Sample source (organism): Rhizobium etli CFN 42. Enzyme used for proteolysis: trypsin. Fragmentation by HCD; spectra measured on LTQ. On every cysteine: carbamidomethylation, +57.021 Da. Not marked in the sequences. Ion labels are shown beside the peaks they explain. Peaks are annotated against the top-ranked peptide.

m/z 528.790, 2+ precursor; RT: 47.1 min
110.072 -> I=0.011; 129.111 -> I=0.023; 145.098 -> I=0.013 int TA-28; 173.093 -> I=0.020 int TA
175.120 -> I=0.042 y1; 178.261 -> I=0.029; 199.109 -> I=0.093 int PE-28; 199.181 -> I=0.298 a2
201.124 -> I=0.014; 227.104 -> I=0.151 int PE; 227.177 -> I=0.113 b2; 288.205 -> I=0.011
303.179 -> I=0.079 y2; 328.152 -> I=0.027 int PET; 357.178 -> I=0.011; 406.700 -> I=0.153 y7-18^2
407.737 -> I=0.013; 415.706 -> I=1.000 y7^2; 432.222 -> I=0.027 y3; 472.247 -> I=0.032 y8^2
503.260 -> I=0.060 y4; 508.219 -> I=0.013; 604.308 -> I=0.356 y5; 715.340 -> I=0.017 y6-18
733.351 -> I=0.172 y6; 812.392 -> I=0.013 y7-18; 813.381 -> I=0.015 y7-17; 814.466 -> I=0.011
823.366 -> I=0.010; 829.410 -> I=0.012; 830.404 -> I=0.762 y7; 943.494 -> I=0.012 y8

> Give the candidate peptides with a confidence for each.
ILPETAEQR
Match probability: 99%
Next best: none close

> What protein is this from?
Hypothetical conserved protein (RHE_CH02327, Q2K7S9), residues 93 to 101.

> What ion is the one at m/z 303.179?
Assignment for m/z 303.179: y2, i.e. the last 2 residues (QR), charge 1+.

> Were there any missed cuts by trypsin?
It has none.

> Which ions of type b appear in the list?
b2.